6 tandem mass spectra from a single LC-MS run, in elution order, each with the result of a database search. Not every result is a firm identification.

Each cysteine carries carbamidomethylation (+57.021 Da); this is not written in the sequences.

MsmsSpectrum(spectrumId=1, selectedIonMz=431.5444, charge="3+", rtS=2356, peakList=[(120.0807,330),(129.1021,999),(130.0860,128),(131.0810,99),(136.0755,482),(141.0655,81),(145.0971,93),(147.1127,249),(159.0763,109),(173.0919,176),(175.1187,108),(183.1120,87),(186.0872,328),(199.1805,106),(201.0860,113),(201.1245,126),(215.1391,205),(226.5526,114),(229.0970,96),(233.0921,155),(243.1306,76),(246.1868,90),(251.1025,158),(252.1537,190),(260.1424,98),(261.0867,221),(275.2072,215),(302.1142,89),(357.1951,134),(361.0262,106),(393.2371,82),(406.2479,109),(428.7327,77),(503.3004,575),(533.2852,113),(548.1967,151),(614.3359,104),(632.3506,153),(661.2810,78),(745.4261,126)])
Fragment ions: 147.11 (y1), 275.21 (y2), 406.25 (y3), 503.30 (y4), 252.15 (y4++), 745.43 (y6), 261.09 (b2), 548.20 (b5), 661.28 (b6), 129.10 (y1-H2O), 130.09 (y1-NH3), 614.34 (y5-H2O), 428.73 (y7-H2O++), 233.09 (a2), 131.08 (int(SA-CO)), 141.07 (int(SA-H2O)), 159.08 (int(SA)), 173.09 (int(AE-CO)), 201.09 (int(AE)), 251.10 (int(YS)), 260.14 (int(MK)), 357.20 (int(PMK)), 136.08 (immonium Y)
Proposed peptide: D[-18.0106]YSAELEPMKK
Reliability: 0.50
Runners-up: DYSAE[-18.0106]LEPMKK (0.35)
The peaks do not settle the modification site.

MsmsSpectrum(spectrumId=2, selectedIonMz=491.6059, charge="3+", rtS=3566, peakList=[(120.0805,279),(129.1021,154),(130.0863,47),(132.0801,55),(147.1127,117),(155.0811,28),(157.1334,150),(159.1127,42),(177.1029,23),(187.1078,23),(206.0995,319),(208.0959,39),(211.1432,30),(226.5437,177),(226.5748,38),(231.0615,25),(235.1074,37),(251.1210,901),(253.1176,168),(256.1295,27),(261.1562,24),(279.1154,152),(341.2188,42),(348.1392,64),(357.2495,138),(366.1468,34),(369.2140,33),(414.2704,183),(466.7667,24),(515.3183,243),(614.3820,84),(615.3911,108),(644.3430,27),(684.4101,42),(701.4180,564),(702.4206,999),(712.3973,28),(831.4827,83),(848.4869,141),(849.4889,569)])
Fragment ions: 147.11 (y1), 261.16 (y2), 644.34 (y11++), 129.10 (y1-H2O), 130.09 (y1-NH3), 157.13 (a2)
Proposed peptide: AIDDEKLLEIANK via the M+1 peak
Reliability: 0.65
Runners-up: none found

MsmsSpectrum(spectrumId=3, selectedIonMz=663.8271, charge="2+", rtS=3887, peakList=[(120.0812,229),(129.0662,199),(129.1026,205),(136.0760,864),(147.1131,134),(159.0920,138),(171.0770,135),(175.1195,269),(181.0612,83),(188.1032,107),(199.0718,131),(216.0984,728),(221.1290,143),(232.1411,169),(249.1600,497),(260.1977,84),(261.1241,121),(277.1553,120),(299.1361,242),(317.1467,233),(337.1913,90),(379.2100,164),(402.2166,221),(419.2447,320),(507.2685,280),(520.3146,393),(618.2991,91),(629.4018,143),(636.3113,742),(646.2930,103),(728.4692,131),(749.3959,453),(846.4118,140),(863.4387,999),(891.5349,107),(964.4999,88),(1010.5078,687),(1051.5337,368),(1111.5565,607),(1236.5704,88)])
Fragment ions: 175.12 (y1), 232.14 (y2), 379.21 (y3), 507.27 (y4), 636.31 (y5), 749.40 (y6), 863.44 (y7), 1010.51 (y8), 1111.56 (y9), 216.10 (b2), 317.15 (b3), 618.30 (y5-H2O), 846.41 (y7-NH3), 199.07 (b2-NH3), 299.14 (b3-H2O), 188.10 (a2), 120.08 (immonium F)
Proposed peptide: TNTFNIEQFGR
Reliability: 0.99
Runners-up: none found
Modifications: none
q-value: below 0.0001

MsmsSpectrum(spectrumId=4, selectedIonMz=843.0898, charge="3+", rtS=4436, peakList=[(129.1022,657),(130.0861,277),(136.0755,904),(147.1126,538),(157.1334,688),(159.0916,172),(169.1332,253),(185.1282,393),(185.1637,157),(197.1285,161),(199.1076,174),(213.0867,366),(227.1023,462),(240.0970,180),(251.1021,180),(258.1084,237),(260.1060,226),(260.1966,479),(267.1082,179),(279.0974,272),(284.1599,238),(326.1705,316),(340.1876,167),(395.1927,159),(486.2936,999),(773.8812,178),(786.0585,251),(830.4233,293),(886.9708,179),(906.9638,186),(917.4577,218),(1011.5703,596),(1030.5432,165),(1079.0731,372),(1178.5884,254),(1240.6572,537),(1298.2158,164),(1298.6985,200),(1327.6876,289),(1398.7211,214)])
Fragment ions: 147.11 (y1), 1240.66 (y10), 1327.69 (y11), 1398.72 (y12), 906.96 (y16++), 185.13 (b2), 129.10 (y1-H2O), 130.09 (y1-NH3), 157.13 (a2), 284.16 (int(SPV)), 136.08 (immonium Y), 159.09 (immonium W)
Proposed peptide: AIEQWSPVSMASPYYNEKVTVK
Reliability: 0.90
Runners-up: none found
Modifications: none
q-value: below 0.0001

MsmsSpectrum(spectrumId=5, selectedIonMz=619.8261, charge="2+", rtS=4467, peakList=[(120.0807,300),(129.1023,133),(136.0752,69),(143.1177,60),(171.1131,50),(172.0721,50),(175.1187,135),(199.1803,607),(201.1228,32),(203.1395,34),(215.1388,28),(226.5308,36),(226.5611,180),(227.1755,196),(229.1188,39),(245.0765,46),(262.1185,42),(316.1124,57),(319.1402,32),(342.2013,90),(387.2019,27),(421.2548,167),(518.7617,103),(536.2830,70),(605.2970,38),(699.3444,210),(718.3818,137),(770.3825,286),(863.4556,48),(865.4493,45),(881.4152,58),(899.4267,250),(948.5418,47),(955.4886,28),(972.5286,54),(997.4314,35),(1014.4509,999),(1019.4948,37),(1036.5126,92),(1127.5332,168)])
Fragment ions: 203.14 (y2), 605.30 (b5), 718.38 (b6), 865.45 (b7), 1036.51 (b9), 518.76 (b9++), 1019.49 (b9-NH3), 120.08 (immonium F)
Proposed peptide: KM[+15.9949]IDTLFNGLA
Reliability: 0.80
Runners-up: none found

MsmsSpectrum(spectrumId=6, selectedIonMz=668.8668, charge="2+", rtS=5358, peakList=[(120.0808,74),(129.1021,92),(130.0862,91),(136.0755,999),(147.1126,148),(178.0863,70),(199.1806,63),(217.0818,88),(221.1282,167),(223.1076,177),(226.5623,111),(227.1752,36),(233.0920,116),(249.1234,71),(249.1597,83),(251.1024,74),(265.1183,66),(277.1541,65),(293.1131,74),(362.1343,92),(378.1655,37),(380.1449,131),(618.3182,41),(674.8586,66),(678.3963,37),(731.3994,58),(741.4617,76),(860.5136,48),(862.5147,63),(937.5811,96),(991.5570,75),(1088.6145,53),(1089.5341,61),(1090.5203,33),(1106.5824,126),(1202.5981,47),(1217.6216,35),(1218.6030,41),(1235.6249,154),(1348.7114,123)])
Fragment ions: 147.11 (y1), 860.51 (y8), 1088.61 (y10), 249.12 (b2), 378.17 (b3), 129.10 (y1-H2O), 130.09 (y1-NH3), 221.13 (a2), 120.08 (immonium F)
Proposed peptide: TFEVAIDILSTK
Reliability: 0.50
Runners-up: none found

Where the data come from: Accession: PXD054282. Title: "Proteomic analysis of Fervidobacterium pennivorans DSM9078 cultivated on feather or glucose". Source species: Fervidobacterium pennivorans DSM 9078. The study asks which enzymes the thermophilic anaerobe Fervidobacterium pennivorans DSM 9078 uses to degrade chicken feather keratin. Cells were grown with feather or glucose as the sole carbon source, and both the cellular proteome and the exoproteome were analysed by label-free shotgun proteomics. Sample details: strain: DSM 9078; genome: CP003260. The sample was digested using trypsin. Run on Orbitrap Exploris 480.